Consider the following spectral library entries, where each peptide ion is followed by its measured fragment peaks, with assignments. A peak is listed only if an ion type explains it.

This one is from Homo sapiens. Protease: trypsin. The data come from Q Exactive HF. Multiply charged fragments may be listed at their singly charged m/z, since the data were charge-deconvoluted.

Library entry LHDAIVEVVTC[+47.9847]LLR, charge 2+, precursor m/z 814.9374
110.072 12 immonium H
173.129 4 internal VT-CO
175.119 71 y1
201.123 4 internal VT
223.155 4 a2
251.150 19 b2
288.203 100 y2
366.177 9 b3
401.287 27 y3
437.214 19 b4
522.304 6 a5
550.299 18 b5
552.281 7 y4
649.367 17 b6
653.329 10 y5
752.398 8 y6
778.410 10 b7
877.480 20 b8
976.546 12 b9
1077.595 4 b10
Reliability: 0.90

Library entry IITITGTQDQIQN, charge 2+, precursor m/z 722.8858
101.071 33 immonium Q
133.061 57 y1
187.144 13 internal IT-CO
199.181 71 a2
215.139 18 internal IT
227.175 55 b2
242.150 34 internal QI
243.109 100 y2-H2O
244.093 90 y2-NH3
261.119 69 y2
310.212 51 b3-H2O
316.187 12 internal TIT
328.223 50 b3
357.177 18 y3-NH3
372.151 11 internal QDQ
402.162 10 internal GTQD
423.296 22 b4-H2O
441.307 9 b4
485.236 10 y4-NH3
524.345 9 b5-H2O
542.355 13 b5
682.413 10 b7-H2O
810.472 10 b8-H2O
1053.557 22 b10-H2O
1071.568 24 b10
Reliability: 0.99